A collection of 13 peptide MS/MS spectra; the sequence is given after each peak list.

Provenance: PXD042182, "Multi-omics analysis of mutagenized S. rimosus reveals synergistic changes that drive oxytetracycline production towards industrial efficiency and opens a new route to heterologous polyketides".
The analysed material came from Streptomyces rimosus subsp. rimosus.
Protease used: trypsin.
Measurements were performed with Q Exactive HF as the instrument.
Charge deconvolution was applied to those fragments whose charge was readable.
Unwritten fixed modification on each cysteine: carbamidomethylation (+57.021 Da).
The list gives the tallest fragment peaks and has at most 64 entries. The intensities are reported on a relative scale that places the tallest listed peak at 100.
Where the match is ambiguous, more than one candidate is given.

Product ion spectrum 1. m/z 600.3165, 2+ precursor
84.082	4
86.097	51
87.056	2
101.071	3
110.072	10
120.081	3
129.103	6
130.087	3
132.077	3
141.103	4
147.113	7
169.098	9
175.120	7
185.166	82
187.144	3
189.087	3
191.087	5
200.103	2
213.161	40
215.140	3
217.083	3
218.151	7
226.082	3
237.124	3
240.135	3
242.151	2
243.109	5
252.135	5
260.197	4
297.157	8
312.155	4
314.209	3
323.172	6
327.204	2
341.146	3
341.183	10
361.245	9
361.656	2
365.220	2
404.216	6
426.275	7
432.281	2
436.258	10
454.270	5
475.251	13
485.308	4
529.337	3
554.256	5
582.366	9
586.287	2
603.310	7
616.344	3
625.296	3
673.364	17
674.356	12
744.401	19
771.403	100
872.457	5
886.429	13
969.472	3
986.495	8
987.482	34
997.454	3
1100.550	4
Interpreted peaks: 147.113 [y1], 218.151 [y2], 404.216 [y4], 475.251 [y5], 603.310 [y6], 674.356 [y7], 771.403 [y8], 886.429 [y9], 987.482 [y10], 1100.550 [y11], 213.161 [b2], 314.209 [b3], 129.103 [y1-18], 130.087 [y1-17], 586.287 [y6-17], 969.472 [y10-18], 185.166 [a2], 141.103 [int PA-28], 169.098 [int PA], 187.144 [int LT-28], 189.087 [int TD-28], 200.103 [int AQ], 215.140 [int LT], 217.083 [int TD], 297.157 [int PAQ], 554.256 [int PAQAGE], 84.082 [K-17 immonium], 86.097 [L/I immonium], 101.071 [Q immonium]
Putative IDs:
- VLTDPAQAGEAK [0.99]
Calculated monoisotopic mass: 1198.6194 Da; Error: -0.8 ppm; Protein match: ATP synthase subunit delta (atpH, A0ABY3YYH3); Protein positions: 50-61

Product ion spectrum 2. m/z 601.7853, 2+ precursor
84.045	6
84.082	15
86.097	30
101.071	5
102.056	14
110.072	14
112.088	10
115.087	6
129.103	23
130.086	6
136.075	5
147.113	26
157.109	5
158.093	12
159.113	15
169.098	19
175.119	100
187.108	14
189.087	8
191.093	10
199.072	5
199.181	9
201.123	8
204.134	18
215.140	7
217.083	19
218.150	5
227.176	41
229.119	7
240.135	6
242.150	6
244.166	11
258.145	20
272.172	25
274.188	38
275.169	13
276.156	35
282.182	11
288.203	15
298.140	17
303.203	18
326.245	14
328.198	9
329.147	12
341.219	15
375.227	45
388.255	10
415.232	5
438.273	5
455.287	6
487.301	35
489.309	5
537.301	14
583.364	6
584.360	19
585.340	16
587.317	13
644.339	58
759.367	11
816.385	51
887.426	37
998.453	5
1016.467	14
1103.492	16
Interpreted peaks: 175.119 [y1], 274.188 [y2], 587.317 [y5], 644.339 [y6], 759.367 [y7], 816.385 [y8], 887.426 [y9], 1016.467 [y10], 1103.492 [y11], 187.108 [b2], 157.109 [y1-18], 158.093 [y1-17], 998.453 [y10-18], 169.098 [b2-18], 298.140 [b3-18], 159.113 [a2], 84.045 [E-18 immonium], 102.056 [E immonium], 112.088 [R-17 immonium]
Putative IDs:
- VSEAGDGPDTVR [0.99]
Calculated monoisotopic mass: 1201.5575 Da; Error: -1.2 ppm; Protein match: Phosphodiesterase (SRIMR7_09980, A0ABY3YXC0); Protein positions: 166-177

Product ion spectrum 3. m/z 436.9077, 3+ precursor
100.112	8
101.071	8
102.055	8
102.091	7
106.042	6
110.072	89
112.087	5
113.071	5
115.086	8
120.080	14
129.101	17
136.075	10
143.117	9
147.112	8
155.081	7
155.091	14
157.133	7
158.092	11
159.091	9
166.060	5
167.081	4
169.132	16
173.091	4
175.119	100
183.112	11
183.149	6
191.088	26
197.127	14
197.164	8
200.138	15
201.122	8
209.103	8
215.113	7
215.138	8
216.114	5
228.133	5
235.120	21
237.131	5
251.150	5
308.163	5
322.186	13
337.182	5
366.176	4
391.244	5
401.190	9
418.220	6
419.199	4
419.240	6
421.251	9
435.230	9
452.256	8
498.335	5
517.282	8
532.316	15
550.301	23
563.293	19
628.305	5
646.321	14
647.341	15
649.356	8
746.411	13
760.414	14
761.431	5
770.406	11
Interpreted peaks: 175.119 [y1], 421.251 [y3], 550.301 [y4], 649.356 [y5], 746.411 [y6], 235.120 [b2], 435.230 [b4], 563.293 [b5], 158.092 [y1-17], 169.132 [int PV-28], 183.112 [int SL-18], 197.127 [int PV], 201.122 [int SL], 101.071 [Q immonium], 102.055 [E immonium], 110.072 [H immonium], 112.087 [R-17 immonium], 120.080 [F immonium]
Putative IDs:
- HPSLQPVEFVR [0.99]
Calculated monoisotopic mass: 1307.6986 Da; Error: +2.0 ppm; Protein match: Linear gramicidin synthase subunit B (lgrB1, A0ABY3YSQ8); Protein positions: 301-311

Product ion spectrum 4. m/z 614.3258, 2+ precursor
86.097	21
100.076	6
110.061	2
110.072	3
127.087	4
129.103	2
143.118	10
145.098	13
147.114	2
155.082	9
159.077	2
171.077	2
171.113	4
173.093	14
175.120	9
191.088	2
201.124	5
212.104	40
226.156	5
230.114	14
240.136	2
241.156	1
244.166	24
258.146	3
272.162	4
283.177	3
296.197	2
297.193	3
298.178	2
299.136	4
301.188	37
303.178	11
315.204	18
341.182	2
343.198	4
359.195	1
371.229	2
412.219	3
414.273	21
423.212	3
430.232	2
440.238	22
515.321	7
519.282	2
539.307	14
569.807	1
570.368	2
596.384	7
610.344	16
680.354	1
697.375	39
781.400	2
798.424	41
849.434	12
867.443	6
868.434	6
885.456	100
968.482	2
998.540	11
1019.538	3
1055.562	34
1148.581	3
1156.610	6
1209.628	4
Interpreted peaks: 175.120 [y1], 303.178 [y2], 440.238 [y3], 539.307 [y4], 610.344 [y5], 697.375 [y6], 798.424 [y7], 885.456 [y8], 998.540 [y9], 1055.562 [y10], 1156.610 [y11], 173.093 [b2], 230.114 [b3], 343.198 [b4], 430.232 [b5], 423.212 [y3-17], 680.354 [y6-17], 781.400 [y7-17], 867.443 [y8-18], 868.434 [y8-17], 519.282 [y10-18^2], 569.807 [y11-18^2], 155.082 [b2-18], 212.104 [b3-18], 412.219 [b5-18], 145.098 [a2], 315.204 [a4], 143.118 [int GL-28], 159.077 [int TG], 171.113 [int GL], 201.124 [int LS], 240.136 [int GLS-18], 258.146 [int GLS], 272.162 [int TGL], 359.195 [int TGLS], 86.097 [L/I immonium], 110.072 [H immonium]
Putative IDs:
- ATGLSTSAVHQR [0.99]
Calculated monoisotopic mass: 1226.6367 Da; Error: +0.2 ppm; Protein match: Leucine-responsive regulatory protein (lrp1, A0ABY3YSM9); Protein positions: 26-37

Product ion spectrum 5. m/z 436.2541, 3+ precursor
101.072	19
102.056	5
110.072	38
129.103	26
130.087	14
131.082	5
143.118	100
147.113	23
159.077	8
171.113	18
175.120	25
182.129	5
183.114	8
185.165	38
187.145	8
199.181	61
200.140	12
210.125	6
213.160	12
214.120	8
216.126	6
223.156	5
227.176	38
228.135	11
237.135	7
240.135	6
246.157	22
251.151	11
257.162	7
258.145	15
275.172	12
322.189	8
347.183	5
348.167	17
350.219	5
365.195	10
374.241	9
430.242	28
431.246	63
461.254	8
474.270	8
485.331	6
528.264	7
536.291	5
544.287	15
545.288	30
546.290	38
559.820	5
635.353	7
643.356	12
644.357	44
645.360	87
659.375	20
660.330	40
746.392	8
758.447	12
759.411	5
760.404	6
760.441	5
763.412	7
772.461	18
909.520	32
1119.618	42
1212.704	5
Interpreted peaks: 147.113 [y1], 275.172 [y2], 374.241 [y3], 659.375 [y6], 772.461 [y7], 909.520 [y8], 171.113 [b2], 129.103 [y1-18], 130.087 [y1-17], 257.162 [y2-18], 258.145 [y2-17], 1119.618 [y10-17], 559.820 [y10-18^2], 143.118 [a2], 350.219 [int VHL], 365.195 [int QVH], 101.072 [Q immonium], 102.056 [E immonium], 110.072 [H immonium]
Putative IDs:
- AVQVHLVGEVQK [0.99]
Calculated monoisotopic mass: 1305.7405 Da; Error: -0.0 ppm; Protein match: DNA-directed RNA polymerase subunit beta' (rpoC, A0ABY3Z3N9); Protein positions: 1112-1123

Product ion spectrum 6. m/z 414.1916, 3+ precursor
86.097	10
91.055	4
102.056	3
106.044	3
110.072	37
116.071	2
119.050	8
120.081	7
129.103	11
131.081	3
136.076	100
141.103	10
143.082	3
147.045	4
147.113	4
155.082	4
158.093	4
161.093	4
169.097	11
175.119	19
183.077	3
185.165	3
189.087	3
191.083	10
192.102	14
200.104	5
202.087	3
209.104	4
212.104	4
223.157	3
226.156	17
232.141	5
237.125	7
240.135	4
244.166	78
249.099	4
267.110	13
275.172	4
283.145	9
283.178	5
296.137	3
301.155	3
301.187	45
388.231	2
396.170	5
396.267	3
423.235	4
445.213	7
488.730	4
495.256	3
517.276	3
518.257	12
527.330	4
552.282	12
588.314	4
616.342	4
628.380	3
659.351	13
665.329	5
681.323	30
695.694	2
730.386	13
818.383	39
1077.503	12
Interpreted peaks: 175.119 [y1], 423.235 [y3], 552.282 [y4], 681.323 [y5], 818.383 [y6], 445.213 [y7^2], 488.730 [y8^2], 1077.503 [y9], 158.093 [y1-17], 237.125 [a2], 161.093 [int TS-28], 189.087 [int TS], 209.104 [int AH], 249.099 [int HE-18], 267.110 [int HE], 296.137 [int SAH], 102.056 [E immonium], 110.072 [H immonium], 120.081 [F immonium], 136.076 [Y immonium]
Putative IDs:
- YTSAHEETFR [0.99]
Calculated monoisotopic mass: 1239.5520 Da; Error: +0.8 ppm; Protein match: Uncharacterized protein (SRIMR7_13465, A0ABY3Z3V8); Protein positions: 87-96

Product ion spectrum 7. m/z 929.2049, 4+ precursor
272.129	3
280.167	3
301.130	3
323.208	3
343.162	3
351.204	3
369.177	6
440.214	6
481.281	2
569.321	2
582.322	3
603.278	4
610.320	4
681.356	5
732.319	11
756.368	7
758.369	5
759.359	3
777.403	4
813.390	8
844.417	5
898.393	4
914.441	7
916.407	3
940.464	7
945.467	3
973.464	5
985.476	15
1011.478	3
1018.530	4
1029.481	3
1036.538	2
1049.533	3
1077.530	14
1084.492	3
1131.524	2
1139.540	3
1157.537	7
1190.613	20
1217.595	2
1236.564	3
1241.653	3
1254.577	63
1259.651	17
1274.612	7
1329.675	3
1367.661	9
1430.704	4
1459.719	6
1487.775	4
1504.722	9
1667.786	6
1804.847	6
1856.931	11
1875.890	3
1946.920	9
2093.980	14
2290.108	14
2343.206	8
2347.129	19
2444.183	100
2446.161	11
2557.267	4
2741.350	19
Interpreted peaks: 756.368 [y6], 813.390 [y7], 914.441 [y8], 985.476 [y9], 1254.577 [y12], 1504.722 [y14], 1667.786 [y15], 1804.847 [y16], 1875.890 [y17], 1946.920 [y18], 2093.980 [y19], 2290.108 [y21], 2444.183 [y23], 2741.350 [y26], 481.281 [b6], 610.320 [b7], 681.356 [b8], 844.417 [b9], 973.464 [b10], 1236.564 [y12-18], 1139.540 [b12-18], 582.322 [a7], 945.467 [a10], 301.130 [int HY], 343.162 [int AAEA], 351.204 [int PGPV], 369.177 [int PAAE], 440.214 [int PAAEA], 603.278 [int PAAEAY]
Putative IDs:
- AGLPAAEAYEPSLPGPVFAAHYHLPGDATGPYTYGR [0.99]
Calculated monoisotopic mass: 3712.7950 Da; Error: -1.2 ppm; Protein match: Cystathionine gamma-synthase (metB2, A0ABY3Z475); Protein positions: 11-46

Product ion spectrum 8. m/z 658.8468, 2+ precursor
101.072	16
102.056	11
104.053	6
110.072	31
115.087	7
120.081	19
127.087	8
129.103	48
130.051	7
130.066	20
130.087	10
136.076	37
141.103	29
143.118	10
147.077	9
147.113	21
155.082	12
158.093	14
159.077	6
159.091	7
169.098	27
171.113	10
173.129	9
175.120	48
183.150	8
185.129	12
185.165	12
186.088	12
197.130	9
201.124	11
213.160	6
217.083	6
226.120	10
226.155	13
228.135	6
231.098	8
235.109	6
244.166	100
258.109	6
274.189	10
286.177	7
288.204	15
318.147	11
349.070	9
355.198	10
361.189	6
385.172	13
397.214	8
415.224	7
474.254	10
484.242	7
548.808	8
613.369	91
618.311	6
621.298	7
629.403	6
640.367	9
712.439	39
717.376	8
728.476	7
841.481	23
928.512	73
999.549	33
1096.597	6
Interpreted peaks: 175.120 [y1], 288.204 [y2], 613.369 [y5], 712.439 [y6], 841.481 [y7], 928.512 [y8], 999.549 [y9], 1096.597 [y10], 548.808 [y10^2], 318.147 [b3], 158.093 [y1-17], 226.120 [int GPA], 385.172 [int PASE], 484.242 [int PASEV], 102.056 [E immonium], 136.076 [Y immonium]
Putative IDs:
- YGPASEVPVELR [0.99]
Calculated monoisotopic mass: 1315.6772 Da; Error: +1.4 ppm; Protein match: 5-deoxy-glucuronate isomerase (iolB, A0ABY3Z5Y4); Protein positions: 127-138

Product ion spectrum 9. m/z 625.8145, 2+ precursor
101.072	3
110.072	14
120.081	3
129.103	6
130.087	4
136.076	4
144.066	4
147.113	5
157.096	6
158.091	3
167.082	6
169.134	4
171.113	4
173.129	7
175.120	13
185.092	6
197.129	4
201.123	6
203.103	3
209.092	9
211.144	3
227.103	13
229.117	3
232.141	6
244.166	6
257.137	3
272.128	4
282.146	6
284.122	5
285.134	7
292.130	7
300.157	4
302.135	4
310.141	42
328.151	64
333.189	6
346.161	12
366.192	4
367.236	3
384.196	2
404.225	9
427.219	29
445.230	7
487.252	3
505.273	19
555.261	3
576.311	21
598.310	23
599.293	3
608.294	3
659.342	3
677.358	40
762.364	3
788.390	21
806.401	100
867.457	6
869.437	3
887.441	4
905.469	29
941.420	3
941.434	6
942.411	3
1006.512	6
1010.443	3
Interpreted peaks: 175.120 [y1], 232.141 [y2], 333.189 [y3], 404.225 [y4], 505.273 [y5], 576.311 [y6], 677.358 [y7], 806.401 [y8], 905.469 [y9], 1006.512 [y10], 144.066 [b1], 346.161 [b3], 445.230 [b4], 158.091 [y1-17], 659.342 [y7-18], 788.390 [y8-18], 227.103 [b2-18], 328.151 [b3-18], 427.219 [b4-18], 173.129 [int TV-28], 185.092 [int TT-18], 201.123 [int TV], 203.103 [int TT], 229.117 [int VE], 284.122 [int ETA-18], 302.135 [int ETA]
Putative IDs:
- [Acetyl]-TTTVETATATGR [0.99]
Calculated monoisotopic mass: 1249.6150 Da; Error: -0.4 ppm; Protein match: ATP synthase subunit beta (atpD, A0ABY3YZ45); Protein positions: 2-13

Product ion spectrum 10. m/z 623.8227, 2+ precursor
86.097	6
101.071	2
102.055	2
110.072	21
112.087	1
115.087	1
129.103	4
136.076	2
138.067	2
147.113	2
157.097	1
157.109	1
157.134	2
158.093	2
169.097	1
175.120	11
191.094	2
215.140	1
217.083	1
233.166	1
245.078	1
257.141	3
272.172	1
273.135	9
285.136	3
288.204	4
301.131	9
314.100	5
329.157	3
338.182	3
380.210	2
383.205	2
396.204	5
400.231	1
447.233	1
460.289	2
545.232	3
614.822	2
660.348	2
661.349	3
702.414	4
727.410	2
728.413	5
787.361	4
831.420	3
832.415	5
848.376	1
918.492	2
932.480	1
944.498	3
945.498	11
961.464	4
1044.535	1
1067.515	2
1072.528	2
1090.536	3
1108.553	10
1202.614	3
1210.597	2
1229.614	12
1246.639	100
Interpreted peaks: 175.120 [y1], 460.289 [y4], 702.414 [y6], 918.492 [y8], 1090.536 [y10], 329.157 [b3], 545.232 [b5], 787.361 [b7], 1072.528 [b10], 157.109 [y1-18], 158.093 [y1-17], 1044.535 [a10], 614.822 [precursor-18^2], 1246.639 [precursor], 86.097 [L/I immonium], 102.055 [E immonium], 112.087 [R-17 immonium]
Putative IDs:
- RGDTDIELTAR [0.90]
Calculated monoisotopic mass: 1245.6313 Da; Error: -0.4 ppm; Protein match: Transcriptional regulatory protein TcrA (tcrA3, A0ABY3Z4P6); Protein positions: 144-154

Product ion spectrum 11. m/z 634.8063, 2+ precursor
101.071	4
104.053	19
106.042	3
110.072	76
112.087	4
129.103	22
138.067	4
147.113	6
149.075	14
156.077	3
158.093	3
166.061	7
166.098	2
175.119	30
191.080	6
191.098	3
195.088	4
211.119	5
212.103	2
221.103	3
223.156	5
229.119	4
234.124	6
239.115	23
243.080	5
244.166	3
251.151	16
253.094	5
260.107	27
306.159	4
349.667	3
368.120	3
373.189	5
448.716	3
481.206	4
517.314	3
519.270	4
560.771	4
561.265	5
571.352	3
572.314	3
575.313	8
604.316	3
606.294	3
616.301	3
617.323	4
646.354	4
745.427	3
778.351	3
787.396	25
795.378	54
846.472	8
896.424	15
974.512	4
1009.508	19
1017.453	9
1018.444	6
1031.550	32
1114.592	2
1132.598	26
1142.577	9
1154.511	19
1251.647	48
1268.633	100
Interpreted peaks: 175.119 [y1], 561.265 [y4], 349.667 [y5^2], 795.378 [y6], 896.424 [y7], 448.716 [y7^2], 1009.508 [y8], 260.107 [b2], 373.189 [b3], 158.093 [y1-17], 778.351 [y6-17], 560.771 [y9-17^2], 243.080 [b2-17], 101.071 [Q immonium], 104.053 [M immonium], 110.072 [H immonium], 112.087 [R-17 immonium]
Putative IDs:
- MQLTPHEQER [0.99]
Calculated monoisotopic mass: 1267.5979 Da; Error: +0.1 ppm; Protein match: Urease subunit gamma (ureA, A0ABY3ZCL6); Protein positions: 1-10

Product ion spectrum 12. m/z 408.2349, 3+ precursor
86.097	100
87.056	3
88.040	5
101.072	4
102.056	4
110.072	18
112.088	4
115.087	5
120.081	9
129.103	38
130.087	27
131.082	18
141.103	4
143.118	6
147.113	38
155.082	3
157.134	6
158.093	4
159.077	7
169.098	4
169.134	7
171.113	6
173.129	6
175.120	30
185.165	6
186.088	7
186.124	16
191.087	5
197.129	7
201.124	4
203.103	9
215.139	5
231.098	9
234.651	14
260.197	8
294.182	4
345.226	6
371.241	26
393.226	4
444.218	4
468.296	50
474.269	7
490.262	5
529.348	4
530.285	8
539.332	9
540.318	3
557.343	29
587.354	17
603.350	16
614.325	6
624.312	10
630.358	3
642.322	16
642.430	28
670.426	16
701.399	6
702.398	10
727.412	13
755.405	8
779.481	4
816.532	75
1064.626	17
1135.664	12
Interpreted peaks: 175.120 [y1], 371.241 [y3], 186.124 [y3^2], 468.296 [y4], 234.651 [y4^2], 779.481 [y7], 1064.626 [y9], 1135.664 [y10], 159.077 [b2], 444.218 [b4], 642.322 [b6], 755.405 [b7], 158.093 [y1-17], 624.312 [b6-18], 131.082 [a2], 614.325 [a6], 727.412 [a7], 294.182 [int PPV], 86.097 [L/I immonium], 102.056 [E immonium], 112.088 [R-17 immonium]
Putative IDs:
- SAERPTLPPVR [0.99]
Calculated monoisotopic mass: 1221.6830 Da; Error: -0.1 ppm; Protein match: Uncharacterized protein (SRIMR7_31620, A0ABY3ZAB8); Protein positions: 2-12

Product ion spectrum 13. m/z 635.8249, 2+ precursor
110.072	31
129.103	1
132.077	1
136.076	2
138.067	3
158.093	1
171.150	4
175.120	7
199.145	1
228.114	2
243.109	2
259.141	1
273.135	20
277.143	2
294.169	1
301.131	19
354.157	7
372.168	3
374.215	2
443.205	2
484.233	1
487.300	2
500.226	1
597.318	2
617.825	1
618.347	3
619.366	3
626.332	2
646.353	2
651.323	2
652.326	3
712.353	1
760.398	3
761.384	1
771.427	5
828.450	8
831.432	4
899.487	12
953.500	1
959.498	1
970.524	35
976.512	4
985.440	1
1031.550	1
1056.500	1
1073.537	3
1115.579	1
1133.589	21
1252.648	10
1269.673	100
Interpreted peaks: 175.120 [y1], 374.215 [y4], 487.300 [y5], 771.427 [y7], 828.450 [y8], 899.487 [y9], 970.524 [y10], 1133.589 [y11], 301.131 [b2], 372.168 [b3], 443.205 [b4], 500.226 [b5], 158.093 [y1-17], 953.500 [y10-17], 354.157 [b3-18], 273.135 [a2], 110.072 [H immonium], 136.076 [Y immonium]
Putative IDs:
- HYAAGHFLAAGR [0.99]
Calculated monoisotopic mass: 1269.6367 Da; Error: -1.1 ppm; Protein match: YciI-like protein (SRIMR7_06095, A0ABY3YWJ1); Protein positions: 32-43